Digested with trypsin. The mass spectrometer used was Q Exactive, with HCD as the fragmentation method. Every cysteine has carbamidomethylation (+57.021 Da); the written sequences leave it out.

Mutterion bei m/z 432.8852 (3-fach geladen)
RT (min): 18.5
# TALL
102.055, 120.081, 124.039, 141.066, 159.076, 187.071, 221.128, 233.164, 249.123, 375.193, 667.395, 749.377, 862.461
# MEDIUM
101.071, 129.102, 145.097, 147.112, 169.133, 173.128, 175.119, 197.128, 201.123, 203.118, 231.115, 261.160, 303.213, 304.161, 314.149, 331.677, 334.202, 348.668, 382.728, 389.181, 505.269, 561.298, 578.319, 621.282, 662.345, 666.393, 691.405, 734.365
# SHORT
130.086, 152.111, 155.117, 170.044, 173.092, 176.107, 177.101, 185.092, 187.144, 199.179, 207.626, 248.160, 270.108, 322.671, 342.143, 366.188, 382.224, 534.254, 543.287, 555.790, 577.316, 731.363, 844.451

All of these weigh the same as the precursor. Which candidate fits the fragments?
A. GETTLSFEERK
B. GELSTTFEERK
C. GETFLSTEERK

C

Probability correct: 0.99
Marked peaks: 102.055 -> imm(E), 120.081 -> imm(F), 129.102 -> y1-H2O, 130.086 -> y1-NH3, 147.112 -> y1, 152.111 -> y2++, 159.076 -> a2, 173.128 -> LS-CO internal, 187.071 -> b2, 201.123 -> LS internal, 207.626 -> y3-H2O++, 221.128 -> TF-CO internal, 233.164 -> FL-CO internal, 249.123 -> TF internal, 261.160 -> FL internal, 270.108 -> b3-H2O, 303.213 -> y2, 322.671 -> y5-H2O++, 331.677 -> y5++, 366.188 -> y6-H2O++, 375.193 -> y6++, 505.269 -> y8++, 543.287 -> y4-H2O, 555.790 -> y9++, 561.298 -> y4, 662.345 -> y5, 731.363 -> y6-H2O, 749.377 -> y6, 844.451 -> y7-H2O, 862.461 -> y7